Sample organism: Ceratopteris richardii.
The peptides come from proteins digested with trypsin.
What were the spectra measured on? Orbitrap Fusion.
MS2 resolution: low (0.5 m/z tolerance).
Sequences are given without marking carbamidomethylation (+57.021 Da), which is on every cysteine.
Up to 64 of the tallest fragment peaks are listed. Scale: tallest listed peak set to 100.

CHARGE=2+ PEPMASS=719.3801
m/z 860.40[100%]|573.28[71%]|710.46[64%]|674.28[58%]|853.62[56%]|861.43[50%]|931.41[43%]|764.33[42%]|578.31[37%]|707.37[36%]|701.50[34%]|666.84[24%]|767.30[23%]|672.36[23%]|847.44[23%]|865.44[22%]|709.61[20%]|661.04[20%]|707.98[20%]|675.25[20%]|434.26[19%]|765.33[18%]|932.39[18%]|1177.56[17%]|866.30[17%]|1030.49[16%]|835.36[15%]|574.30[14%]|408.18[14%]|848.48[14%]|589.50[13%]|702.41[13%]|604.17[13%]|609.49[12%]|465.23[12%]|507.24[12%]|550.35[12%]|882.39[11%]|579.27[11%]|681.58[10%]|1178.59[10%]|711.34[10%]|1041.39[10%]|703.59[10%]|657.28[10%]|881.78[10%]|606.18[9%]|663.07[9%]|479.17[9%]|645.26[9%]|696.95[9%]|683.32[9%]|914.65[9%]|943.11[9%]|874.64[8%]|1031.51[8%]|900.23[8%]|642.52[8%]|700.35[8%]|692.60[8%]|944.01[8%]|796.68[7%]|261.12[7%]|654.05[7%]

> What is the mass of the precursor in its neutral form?
Neutral mass = 2 × (m/z − 1.00728) = 1436.746 Da.

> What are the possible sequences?
IFFVAWTPDVSR
Assignment confidence: almost certain

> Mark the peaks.
261.12 (b2), 408.18 (b3), 507.24 (b4), 550.35 (a5), 573.28 (y5), 574.30 (y5 isotope), 578.31 (b5), 579.27 (b5 isotope), 589.50 (y10 2+), 654.05 (y11-H2O 2+), 657.28 (y6-NH3), 663.07 (y11 2+), 674.28 (y6), 675.25 (y6 isotope), 710.46 (precursor-H2O 2+), 764.33 (b6), 765.33 (b6 isotope), 847.44 (b7-H2O), 848.48 (b7-H2O isotope), 860.40 (y7), 861.43 (y7 isotope), 865.44 (b7), 931.41 (y8), 932.39 (y8 isotope), 1030.49 (y9), 1031.51 (y9 isotope), 1177.56 (y10), 1178.59 (y10 isotope)